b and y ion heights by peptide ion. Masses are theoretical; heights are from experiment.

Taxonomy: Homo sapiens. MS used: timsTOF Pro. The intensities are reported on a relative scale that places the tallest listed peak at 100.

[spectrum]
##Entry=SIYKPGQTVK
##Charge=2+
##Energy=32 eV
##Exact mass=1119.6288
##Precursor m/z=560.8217
[201.123,7] b2
[347.229,4] y3
[364.187,7] b3
[475.287,4] y4
[492.282,5] b4
[532.309,10] y5
[589.334,4] b5
[629.362,100] y6
[757.457,20] y7
[774.414,7] b7
[875.462,6] b8
[920.520,25] y8
[974.531,5] b9
[1033.604,1] y9

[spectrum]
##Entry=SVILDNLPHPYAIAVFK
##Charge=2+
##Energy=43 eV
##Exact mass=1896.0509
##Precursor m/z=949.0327
[300.192,77] b3
[413.276,70] b4
[464.287,68] y4
[577.371,70] y5
[642.346,40] b6
[648.408,55] y6
[755.430,79] b7
[908.524,20] y8
[989.541,46] b9
[1142.636,100] y10
[1249.658,53] b11

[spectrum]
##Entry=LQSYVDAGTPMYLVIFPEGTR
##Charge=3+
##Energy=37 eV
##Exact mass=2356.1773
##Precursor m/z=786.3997
[559.283,63] y5
[706.341,73] b6
[706.352,96] y6
[711.876,73] y12^2
[819.436,84] y7
[918.504,100] y8
[935.447,42] b9
[1031.588,6] y9
[1163.540,39] b11
[1326.604,7] b12
[1422.745,16] y12

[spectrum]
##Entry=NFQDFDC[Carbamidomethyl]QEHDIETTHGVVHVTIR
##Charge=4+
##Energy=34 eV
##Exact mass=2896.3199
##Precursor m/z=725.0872
[288.203,74] y2
[390.177,49] b3
[488.319,46] y4
[505.204,80] b4
[559.825,93] y10^2
[625.378,86] y5
[674.870,83] y12^2
[724.446,46] y6
[823.515,63] y7
[857.455,100] y15^2
[880.536,51] y8
[1017.595,44] y9
[1118.643,70] y10
[1197.069,59] y20^2

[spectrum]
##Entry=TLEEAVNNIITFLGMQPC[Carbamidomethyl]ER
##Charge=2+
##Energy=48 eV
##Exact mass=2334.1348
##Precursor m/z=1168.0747
[464.192,55] y3
[544.261,58] b5
[561.245,100] y4
[643.330,68] b6
[689.304,72] y5
[757.373,63] b7
[820.344,37] y6
[871.416,42] b8
[877.365,66] y7
[984.500,24] b9
[990.450,23] y8
[1097.584,26] b10
[1137.518,34] y9
[1238.566,44] y10
[1351.650,12] y11
[1464.734,30] y12
[1692.820,25] y14

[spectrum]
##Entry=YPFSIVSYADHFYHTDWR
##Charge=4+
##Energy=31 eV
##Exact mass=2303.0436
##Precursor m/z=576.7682
[361.198,58] y2
[495.224,90] b4
[512.735,100] y7^2
[577.273,60] y4
[581.265,72] y8^2
[674.297,49] y10^2
[714.332,26] y5
[714.335,23] b12^2
[755.829,98] y11^2
[799.345,68] y12^2
[848.879,88] y13^2
[877.395,69] y6
[1024.464,39] y7
[1347.587,60] y10

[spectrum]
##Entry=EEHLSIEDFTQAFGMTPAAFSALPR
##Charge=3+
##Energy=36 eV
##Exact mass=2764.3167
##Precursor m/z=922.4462
[272.166,35] y5^2
[465.264,100] y9^2
[509.235,49] b4
[515.788,69] y10^2
[543.325,50] y5
[601.272,66] b10^2
[665.302,77] b11^2
[690.393,75] y6
[700.820,43] b12^2
[709.352,43] b6
[761.430,40] y7
[774.354,53] b13^2
[802.865,94] b14^2
[832.468,63] y8
[918.909,77] b16^2
[929.520,96] y9
[953.421,49] b8
[1030.568,65] y10
[1038.473,92] b19^2
[1161.609,54] y11
[1218.630,33] y12

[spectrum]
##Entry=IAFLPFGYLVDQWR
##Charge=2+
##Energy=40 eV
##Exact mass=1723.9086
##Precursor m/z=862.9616
[332.197,75] b3
[445.281,86] b4
[489.257,100] y3
[604.284,19] y4
[689.402,52] b6
[703.352,76] y5
[816.436,77] y6
[1036.521,63] y8
[1280.642,60] y10

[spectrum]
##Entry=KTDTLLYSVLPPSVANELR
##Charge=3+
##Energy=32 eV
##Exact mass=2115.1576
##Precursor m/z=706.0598
[491.769,100] y9^2
[511.282,24] b9^2
[531.289,25] y4
[567.824,40] b10^2
[602.326,26] y5
[672.393,24] b6
[885.479,47] y8
[922.488,32] b8
[982.532,49] y9
[1021.556,37] b9
[1134.641,29] b10

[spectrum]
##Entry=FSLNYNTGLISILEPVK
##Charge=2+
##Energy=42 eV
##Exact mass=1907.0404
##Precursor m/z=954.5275
[343.234,53] y3
[462.235,54] b4
[472.277,72] y4
[585.361,67] y5
[625.298,64] b5
[698.445,73] y6
[739.341,77] b6
[785.477,67] y7
[840.389,79] b7
[897.410,74] b8
[898.561,87] y8
[1011.645,46] y9
[1068.666,53] y10
[1169.714,100] y11
[1283.757,42] y12
[1446.820,93] y13
[1565.821,61] b14

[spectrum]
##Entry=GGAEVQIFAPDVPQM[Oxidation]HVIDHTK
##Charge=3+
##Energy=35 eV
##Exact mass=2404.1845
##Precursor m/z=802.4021
[315.130,62] b4
[385.219,100] y3
[414.198,64] b5
[500.246,82] y4
[542.257,78] b6
[611.306,66] y10^2
[613.330,44] y5
[655.341,65] b7
[660.840,65] y11^2
[712.399,50] y6
[766.880,87] y13^2
[802.398,96] y14^2
[802.409,48] b8
[873.446,48] b9
[875.933,45] y15^2
[932.475,68] y16^2
[996.493,67] y8
[996.504,55] y17^2
[1046.038,63] y18^2
[1221.604,47] y10
[1435.700,30] y12
[1532.753,15] y13

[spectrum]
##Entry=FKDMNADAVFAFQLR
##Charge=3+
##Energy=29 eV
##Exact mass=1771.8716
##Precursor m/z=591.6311
[416.262,68] y3
[563.330,100] y4
[634.367,75] y5
[781.436,65] y6
[822.345,66] b7
[880.504,41] y7
[893.382,59] b8
[992.451,60] b9